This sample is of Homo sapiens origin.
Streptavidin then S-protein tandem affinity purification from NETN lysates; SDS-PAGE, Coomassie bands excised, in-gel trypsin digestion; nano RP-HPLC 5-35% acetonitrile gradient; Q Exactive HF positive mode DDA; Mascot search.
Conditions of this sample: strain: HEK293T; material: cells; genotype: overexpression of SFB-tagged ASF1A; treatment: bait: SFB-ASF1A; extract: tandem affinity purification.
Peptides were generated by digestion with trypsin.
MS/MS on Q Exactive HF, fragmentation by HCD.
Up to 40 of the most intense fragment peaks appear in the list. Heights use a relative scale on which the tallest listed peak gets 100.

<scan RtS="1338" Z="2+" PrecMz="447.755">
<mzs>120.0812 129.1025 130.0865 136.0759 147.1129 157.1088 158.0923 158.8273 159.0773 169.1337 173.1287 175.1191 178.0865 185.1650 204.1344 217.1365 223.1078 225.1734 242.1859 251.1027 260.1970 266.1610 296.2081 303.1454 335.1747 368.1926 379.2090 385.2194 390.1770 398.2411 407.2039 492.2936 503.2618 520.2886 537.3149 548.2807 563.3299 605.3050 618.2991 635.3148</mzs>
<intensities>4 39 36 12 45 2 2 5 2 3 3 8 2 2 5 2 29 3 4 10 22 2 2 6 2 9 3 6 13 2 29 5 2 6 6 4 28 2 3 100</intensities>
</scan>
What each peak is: 635.3148 is b5, 147.1129 is y1, 129.1025 is y1-H2O, 130.0865 is y1-NH3, 223.1078 is a2, 407.2039 is b3, 260.1970 is y2, 390.1770 is b3-NH3, 136.0759 is Imm-Y, 251.1027 is b2, 385.2194 is int(RLD), 520.2886 is b4, 492.2936 is a4, 548.2807 is int(YRLD), 242.1859 is y2-H2O, 379.2090 is a3, 503.2618 is b4-NH3
Sequences that fit:
1) SYRLDIK - 90%
PTMs: none | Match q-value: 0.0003 | Protein: Histone acetyltransferase type B catalytic subunit (HAT1, O14929) | Neutral mass: 893.495 Da